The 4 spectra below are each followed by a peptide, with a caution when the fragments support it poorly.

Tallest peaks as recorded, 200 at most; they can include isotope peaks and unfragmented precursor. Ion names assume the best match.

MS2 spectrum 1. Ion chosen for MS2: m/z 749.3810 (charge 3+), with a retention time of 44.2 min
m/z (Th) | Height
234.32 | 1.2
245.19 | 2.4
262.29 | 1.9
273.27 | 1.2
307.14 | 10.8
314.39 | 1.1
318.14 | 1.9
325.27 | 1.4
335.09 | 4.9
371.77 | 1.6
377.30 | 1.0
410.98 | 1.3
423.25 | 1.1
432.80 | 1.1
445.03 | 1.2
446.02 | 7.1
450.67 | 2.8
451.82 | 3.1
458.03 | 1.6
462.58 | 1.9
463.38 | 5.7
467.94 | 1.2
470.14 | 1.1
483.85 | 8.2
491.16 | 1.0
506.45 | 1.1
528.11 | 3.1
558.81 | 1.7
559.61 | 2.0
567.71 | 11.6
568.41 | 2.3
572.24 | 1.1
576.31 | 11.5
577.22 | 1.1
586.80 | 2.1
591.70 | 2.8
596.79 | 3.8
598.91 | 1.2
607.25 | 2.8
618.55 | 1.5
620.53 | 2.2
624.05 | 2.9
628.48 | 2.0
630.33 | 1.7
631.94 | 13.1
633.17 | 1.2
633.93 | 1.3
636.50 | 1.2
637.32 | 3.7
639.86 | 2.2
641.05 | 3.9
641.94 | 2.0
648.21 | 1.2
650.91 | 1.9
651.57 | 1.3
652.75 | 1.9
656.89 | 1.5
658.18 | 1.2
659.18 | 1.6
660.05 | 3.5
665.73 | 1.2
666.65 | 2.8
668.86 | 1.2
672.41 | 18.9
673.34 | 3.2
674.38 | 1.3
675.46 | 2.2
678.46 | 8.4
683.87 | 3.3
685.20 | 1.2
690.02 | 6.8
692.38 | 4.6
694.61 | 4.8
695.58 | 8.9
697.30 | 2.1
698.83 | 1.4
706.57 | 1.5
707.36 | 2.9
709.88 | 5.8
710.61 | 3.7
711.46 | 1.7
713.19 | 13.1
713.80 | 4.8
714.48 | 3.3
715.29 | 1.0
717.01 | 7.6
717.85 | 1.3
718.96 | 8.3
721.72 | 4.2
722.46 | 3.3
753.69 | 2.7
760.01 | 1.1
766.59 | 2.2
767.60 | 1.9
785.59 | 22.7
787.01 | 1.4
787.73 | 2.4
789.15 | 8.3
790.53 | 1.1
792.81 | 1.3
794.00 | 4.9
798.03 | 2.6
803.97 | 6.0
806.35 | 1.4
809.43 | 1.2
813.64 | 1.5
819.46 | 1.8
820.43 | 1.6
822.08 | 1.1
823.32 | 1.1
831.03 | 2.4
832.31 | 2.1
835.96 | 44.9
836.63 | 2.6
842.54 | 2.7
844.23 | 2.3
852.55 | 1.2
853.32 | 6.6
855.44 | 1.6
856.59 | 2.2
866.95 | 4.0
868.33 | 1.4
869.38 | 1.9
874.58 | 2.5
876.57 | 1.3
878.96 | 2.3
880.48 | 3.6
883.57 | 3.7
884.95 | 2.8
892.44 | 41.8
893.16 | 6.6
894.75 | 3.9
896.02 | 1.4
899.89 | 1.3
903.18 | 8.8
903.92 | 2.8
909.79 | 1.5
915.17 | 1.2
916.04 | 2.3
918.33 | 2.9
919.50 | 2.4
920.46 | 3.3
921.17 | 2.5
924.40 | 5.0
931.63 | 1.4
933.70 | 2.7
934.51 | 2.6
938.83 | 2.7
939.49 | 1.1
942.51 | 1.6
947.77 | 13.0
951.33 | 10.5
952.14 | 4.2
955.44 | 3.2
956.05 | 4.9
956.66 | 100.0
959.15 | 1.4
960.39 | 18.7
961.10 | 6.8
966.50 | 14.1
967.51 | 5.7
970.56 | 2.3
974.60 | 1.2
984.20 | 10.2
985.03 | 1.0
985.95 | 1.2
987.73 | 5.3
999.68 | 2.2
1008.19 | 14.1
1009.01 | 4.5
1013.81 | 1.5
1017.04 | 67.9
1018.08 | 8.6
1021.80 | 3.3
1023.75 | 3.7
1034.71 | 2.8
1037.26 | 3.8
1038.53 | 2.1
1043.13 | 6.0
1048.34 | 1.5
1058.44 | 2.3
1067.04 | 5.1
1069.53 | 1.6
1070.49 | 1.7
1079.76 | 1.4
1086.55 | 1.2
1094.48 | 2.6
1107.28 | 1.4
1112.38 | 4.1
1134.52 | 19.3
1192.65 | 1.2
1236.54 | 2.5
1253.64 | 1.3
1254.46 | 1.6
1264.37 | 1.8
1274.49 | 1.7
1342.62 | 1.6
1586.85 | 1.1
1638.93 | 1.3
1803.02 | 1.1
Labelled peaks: 607.25 -> y5, 722.46 -> y6, 966.50 -> y8, 483.85 -> y8++, 1134.52 -> y10, 567.71 -> y10++, 713.19 -> y12++, 785.59 -> y14++, 835.96 -> y15++, 892.44 -> y16++, 956.66 -> y17++, 335.09 -> b2, 576.31 -> b4, 984.20 -> b8, 1112.38 -> b9, 920.46 -> b16++, 307.14 -> a2, 631.94 -> y11++ or b11-H2O++, 947.77 -> y17-H2O++ or y17-NH3++, 577.22 -> b4 iso1, 967.51 -> y8 iso1, 985.03 -> b8 iso1
Potential peptides:
* (+57.02)-NYQLTSGYKPAPM(+15.99)DLSFIK (50%)
* (+57.02)-NYQLTSGYKPAP(+15.99)MDLSFIK (10%)

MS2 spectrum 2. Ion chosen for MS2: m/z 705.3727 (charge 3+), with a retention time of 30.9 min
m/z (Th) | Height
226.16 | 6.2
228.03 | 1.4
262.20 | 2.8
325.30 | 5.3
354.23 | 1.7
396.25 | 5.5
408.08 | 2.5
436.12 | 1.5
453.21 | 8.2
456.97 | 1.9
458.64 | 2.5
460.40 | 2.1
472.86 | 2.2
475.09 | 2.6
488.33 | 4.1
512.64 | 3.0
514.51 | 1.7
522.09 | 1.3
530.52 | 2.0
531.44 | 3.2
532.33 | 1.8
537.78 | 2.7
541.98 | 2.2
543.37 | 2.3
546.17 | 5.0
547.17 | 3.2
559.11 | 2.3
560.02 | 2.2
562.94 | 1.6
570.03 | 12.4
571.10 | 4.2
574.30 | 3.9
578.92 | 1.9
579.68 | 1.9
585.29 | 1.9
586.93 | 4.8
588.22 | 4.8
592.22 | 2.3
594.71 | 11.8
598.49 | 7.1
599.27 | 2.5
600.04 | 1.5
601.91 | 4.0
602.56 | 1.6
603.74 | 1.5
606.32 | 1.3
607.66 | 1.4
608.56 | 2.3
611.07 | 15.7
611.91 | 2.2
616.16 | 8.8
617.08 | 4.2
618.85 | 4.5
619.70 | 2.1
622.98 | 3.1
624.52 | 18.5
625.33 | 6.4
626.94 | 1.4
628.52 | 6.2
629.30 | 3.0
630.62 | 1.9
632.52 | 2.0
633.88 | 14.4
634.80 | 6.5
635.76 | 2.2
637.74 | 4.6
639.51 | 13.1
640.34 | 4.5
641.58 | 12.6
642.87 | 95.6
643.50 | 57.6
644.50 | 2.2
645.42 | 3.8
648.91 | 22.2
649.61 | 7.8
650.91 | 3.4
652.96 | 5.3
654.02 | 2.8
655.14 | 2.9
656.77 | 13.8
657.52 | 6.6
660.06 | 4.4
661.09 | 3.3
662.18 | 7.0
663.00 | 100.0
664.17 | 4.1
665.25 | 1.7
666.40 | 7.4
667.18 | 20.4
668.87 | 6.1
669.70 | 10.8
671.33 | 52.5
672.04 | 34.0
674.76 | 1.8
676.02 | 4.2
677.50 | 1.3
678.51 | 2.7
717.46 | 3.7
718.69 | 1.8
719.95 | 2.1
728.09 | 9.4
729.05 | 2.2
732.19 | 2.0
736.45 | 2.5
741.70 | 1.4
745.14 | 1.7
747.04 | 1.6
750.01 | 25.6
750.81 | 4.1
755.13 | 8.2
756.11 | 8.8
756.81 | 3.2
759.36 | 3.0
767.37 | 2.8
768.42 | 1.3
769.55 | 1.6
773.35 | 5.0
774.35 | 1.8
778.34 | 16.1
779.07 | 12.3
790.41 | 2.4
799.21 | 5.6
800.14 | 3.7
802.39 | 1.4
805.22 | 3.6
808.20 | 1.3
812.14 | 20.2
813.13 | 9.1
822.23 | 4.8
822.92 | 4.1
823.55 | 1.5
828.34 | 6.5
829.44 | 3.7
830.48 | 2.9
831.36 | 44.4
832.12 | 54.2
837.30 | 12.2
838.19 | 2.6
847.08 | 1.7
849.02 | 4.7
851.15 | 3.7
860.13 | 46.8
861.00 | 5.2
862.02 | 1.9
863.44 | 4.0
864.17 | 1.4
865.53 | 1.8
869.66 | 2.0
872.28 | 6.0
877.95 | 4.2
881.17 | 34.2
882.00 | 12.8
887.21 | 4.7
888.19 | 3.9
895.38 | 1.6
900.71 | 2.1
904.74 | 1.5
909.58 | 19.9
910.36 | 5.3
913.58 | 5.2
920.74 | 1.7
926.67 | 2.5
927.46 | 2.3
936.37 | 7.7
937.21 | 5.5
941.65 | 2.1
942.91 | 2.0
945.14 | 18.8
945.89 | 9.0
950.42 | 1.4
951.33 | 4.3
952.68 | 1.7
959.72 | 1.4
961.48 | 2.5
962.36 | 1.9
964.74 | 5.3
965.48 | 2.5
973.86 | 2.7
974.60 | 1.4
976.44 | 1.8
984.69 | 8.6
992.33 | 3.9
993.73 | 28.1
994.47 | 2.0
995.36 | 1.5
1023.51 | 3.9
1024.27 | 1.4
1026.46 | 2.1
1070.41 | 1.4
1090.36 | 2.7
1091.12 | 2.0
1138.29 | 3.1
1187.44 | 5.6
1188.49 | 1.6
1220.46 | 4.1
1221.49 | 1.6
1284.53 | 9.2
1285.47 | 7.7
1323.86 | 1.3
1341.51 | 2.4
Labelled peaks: 262.20 -> y2, 736.45 -> y6, 594.71 -> y10++, 1284.53 -> y11, 642.87 -> y11++, 750.01 -> y13++, 831.36 -> y14++, 881.17 -> y15++, 945.14 -> y16++, 663.00 -> y17+++, 226.16 -> b2, 453.21 -> b4, 717.46 -> b6, 633.88 -> y11-H2O++, 909.58 -> b8-H2O, 616.16 -> b5 or b11-H2O++, 656.77 -> b17+++ or y17-H2O+++, 984.69 -> b17++ or y17-H2O++, 993.73 -> y17++ or y8, 1285.47 -> y11 iso1
Potential peptides:
* (+57.02)-APQVYTIPPPKEQM(+15.99)AKDK (45%)

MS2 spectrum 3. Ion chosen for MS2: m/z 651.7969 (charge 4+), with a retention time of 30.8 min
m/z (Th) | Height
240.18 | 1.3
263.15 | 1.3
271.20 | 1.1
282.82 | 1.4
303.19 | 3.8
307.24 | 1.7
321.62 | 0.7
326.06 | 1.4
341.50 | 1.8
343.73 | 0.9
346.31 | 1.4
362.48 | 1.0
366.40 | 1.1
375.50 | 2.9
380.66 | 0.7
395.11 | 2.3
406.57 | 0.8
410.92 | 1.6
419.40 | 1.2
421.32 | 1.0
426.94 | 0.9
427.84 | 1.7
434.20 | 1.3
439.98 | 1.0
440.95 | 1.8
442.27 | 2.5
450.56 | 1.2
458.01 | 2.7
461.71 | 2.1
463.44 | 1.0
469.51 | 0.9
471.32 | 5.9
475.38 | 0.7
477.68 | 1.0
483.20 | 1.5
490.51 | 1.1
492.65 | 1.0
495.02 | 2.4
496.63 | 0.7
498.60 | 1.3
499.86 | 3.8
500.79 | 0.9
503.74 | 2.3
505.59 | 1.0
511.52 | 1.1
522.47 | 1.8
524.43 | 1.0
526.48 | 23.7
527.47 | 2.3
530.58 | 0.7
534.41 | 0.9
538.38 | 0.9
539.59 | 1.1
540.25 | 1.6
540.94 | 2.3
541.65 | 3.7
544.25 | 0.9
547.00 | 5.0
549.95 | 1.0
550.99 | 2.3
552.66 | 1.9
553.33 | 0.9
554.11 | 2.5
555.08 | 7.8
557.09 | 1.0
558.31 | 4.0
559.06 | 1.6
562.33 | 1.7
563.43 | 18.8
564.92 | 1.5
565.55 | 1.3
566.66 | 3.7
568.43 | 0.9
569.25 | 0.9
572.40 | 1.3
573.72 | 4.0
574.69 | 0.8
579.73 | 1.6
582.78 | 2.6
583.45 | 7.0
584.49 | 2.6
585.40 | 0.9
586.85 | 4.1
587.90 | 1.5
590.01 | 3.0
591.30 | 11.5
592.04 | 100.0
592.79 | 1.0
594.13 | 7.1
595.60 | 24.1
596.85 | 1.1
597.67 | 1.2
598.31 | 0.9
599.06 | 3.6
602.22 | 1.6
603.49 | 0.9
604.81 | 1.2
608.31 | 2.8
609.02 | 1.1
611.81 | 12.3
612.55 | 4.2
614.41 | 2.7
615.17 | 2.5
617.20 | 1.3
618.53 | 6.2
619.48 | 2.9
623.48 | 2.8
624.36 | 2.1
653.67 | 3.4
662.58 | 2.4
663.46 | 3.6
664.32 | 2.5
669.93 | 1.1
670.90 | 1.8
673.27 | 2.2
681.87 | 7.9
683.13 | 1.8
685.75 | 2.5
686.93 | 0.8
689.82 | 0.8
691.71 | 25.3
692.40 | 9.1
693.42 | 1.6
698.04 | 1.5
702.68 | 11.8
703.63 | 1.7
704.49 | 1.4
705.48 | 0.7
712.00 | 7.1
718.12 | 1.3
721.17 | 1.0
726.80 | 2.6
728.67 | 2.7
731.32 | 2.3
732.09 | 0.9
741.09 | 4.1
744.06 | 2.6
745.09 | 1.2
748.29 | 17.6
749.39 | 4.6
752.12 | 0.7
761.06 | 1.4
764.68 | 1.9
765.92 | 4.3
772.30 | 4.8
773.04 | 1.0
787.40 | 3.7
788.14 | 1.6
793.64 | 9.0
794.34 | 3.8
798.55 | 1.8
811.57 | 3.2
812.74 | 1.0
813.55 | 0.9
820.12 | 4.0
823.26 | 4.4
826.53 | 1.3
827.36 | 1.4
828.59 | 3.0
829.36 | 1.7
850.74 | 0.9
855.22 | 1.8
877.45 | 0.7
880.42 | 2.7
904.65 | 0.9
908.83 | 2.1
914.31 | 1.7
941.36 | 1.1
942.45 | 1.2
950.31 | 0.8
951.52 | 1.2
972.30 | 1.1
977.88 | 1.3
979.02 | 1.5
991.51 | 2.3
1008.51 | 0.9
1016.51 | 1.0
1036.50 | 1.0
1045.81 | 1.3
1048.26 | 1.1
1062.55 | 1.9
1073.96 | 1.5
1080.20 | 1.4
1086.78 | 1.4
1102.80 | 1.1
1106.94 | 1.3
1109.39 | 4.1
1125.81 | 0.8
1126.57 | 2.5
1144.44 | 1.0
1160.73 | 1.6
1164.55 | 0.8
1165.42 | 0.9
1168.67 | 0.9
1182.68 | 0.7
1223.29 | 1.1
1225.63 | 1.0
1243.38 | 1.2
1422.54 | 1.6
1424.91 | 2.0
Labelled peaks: 303.19 -> y2, 592.04 -> y10++, 691.71 -> y12++, 748.29 -> y13++, 828.59 -> y14++, 595.60 -> y15+++, 793.64 -> y20+++, 558.31 -> b5, 1109.39 -> b9, 611.81 -> b10++, 712.00 -> b12++, 794.34 -> y6-H2O, 702.68 -> b12-H2O++
Potential peptides:
* LLHGHM(+15.99)DEC(+57.02)LTVPSGEH(+57.02)GEEQR (50%)
* LLHGHM(+15.99)DEC(+57.02)LTVPSGE(+57.02)HGEEQR (10%)
* LLHGHM(+15.99)DEC(+57.02)LTVPSGEHGE(+57.02)EQR (5%)
* LLHGHM(+15.99)DEC(+57.02)LTVPSGEHGEE(+57.02)QR (5%)

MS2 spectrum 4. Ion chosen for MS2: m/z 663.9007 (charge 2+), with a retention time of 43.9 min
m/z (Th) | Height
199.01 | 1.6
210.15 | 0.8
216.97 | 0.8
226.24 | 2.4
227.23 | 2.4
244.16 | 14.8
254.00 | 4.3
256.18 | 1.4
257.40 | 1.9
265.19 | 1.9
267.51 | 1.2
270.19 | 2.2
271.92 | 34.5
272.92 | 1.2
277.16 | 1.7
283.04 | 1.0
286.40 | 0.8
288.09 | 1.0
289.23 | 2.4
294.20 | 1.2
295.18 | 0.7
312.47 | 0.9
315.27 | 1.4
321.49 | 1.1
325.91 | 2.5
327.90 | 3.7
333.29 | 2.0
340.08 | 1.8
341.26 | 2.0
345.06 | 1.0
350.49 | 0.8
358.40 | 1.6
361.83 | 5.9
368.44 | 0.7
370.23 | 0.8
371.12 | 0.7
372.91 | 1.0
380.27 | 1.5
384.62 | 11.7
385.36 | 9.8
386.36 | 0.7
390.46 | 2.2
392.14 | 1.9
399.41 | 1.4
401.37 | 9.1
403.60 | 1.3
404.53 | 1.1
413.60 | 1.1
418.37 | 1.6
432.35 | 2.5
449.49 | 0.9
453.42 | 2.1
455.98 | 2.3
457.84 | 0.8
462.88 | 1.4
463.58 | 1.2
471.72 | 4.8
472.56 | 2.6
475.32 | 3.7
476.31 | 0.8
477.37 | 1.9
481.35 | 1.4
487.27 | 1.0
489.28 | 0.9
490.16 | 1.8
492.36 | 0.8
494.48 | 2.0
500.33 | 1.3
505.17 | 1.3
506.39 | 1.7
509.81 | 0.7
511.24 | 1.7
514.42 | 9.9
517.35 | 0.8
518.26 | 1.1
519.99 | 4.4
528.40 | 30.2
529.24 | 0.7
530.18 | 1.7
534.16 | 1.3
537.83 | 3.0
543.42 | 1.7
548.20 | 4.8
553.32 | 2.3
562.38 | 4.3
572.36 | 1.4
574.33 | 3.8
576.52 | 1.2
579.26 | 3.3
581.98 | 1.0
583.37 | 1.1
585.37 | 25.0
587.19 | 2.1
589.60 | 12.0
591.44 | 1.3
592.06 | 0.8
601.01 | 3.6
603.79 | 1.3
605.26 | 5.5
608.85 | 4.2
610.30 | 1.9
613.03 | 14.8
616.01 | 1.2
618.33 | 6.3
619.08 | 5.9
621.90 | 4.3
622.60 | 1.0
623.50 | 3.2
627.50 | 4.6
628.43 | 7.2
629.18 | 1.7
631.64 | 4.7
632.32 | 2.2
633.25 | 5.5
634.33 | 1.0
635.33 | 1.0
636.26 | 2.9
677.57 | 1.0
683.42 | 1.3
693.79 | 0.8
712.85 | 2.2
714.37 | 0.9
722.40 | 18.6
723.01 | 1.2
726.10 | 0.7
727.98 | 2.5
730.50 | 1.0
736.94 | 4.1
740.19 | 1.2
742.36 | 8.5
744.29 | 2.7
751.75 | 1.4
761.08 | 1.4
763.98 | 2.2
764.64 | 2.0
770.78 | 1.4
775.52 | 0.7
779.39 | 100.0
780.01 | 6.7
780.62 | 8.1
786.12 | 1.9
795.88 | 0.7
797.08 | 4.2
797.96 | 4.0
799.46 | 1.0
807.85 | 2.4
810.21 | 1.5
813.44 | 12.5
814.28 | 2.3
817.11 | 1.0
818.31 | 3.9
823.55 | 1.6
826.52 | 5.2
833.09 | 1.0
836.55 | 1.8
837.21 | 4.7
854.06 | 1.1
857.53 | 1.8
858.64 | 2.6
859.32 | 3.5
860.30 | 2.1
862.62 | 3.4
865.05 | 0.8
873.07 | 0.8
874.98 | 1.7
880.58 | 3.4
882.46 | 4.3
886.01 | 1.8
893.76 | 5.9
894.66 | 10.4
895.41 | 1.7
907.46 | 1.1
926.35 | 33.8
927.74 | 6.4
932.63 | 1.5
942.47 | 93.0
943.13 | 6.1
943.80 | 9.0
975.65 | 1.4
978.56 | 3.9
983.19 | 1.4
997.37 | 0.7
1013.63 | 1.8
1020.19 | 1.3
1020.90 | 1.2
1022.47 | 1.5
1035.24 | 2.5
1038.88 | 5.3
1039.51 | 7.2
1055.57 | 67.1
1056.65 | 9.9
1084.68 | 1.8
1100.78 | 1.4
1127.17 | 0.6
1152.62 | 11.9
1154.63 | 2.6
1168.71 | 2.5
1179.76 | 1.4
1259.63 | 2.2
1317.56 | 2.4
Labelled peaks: 401.37 -> y3, 514.42 -> y4, 585.37 -> y5, 722.40 -> y6, 779.39 -> y7, 942.47 -> y8, 471.72 -> y8++, 1055.57 -> y9, 528.40 -> y9++, 1168.71 -> y10, 271.92 -> b2, 385.36 -> b3, 548.20 -> b4, 605.26 -> b5, 742.36 -> b6, 813.44 -> b7, 926.35 -> b8, 1039.51 -> b9, 1152.62 -> b10, 270.19 -> y2-H2O, 254.00 -> b2-H2O, 587.19 -> b5-H2O, 244.16 -> a2, 386.36 -> b3 iso1, 814.28 -> b7 iso1, 1056.65 -> y9 iso1
Potential peptides:
* (+57.02)-TLLYGHAILLR (50%)

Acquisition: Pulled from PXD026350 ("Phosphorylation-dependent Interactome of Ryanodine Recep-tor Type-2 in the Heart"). Taxon: Mus musculus. The study maps proteins that bind the cardiac ryanodine receptor RyR2 in mouse ventricles and asks how phosphorylation at serine 2814 changes these interactions. Wild-type ventricular lysates were pulled down with anti-RyR2 antibody, IgG isotype control or beads only. Parallel anti-RyR2 pull-downs were done from wild-type, S2814A (non-phosphorylatable) and S2814D (phosphomimetic) knock-in mice. Sample conditions: material: heart ventricle lysate. Cleaved with trypsin. Instrument = LTQ Orbitrap Discovery; fragmentation = CID. Low-resolution MS/MS; allow 0.5 m/z on fragment masses.